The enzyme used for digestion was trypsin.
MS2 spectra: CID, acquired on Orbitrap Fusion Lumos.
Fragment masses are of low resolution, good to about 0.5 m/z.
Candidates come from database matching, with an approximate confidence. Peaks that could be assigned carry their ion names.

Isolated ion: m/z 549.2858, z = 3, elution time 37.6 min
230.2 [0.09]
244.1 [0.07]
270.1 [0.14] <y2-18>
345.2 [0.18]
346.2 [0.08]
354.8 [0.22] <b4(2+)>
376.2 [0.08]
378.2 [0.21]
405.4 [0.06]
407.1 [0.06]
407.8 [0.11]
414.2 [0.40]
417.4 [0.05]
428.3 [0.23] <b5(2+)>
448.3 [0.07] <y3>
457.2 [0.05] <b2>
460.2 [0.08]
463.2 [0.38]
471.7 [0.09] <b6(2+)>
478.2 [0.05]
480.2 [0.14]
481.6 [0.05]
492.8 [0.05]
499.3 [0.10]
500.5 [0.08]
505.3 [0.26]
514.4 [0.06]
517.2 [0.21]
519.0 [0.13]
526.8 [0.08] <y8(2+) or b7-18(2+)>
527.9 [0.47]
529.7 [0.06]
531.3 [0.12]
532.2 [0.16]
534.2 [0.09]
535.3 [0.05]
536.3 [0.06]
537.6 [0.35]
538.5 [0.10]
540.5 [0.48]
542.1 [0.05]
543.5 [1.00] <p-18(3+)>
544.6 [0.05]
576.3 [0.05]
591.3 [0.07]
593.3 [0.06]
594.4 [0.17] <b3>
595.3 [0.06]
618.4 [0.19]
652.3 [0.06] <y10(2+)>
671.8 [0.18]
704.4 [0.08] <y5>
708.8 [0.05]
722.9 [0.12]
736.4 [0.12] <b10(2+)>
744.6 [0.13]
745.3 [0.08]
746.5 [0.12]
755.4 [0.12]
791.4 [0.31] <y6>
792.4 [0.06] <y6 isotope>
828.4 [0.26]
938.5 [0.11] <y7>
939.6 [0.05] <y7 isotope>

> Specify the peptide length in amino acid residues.
11 residues long.

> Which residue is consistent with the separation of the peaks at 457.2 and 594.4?
The match is histidine (H): gap 137.2, residue mass 137.1.

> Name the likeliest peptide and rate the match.
(+229.16)-INHNFSQQC(+57.02)LR
Probability: 99%